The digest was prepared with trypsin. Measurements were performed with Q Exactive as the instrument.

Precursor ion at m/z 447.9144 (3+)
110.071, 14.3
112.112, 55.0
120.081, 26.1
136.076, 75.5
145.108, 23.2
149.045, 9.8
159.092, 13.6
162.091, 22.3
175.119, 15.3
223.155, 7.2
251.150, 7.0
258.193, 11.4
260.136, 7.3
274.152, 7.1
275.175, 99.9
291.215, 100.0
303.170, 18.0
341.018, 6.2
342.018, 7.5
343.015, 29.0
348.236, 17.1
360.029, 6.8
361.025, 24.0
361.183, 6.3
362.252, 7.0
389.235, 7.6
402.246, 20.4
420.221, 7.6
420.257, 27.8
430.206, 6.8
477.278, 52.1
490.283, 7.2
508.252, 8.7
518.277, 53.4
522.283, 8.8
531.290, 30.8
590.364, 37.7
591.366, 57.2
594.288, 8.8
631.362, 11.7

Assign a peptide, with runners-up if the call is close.
* [+144.1021]-LMEIYQEK[+144.1021] (prob. 99%)

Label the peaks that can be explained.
{"imm(Y)": 136.08, "cleaved tag": 145.11, "b1": 258.19, "y1": 291.22, "b2": 389.24, "y2-H2O": 402.25, "y2": 420.26, "a3": 490.28, "b3": 518.28, "y3-NH3": 531.29, "b4": 631.36}

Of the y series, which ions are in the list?
y1 and y2.

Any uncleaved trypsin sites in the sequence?
Zero missed sites.

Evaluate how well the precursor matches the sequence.
m/z (calc) = 447.9157; error = -3.0 ppm.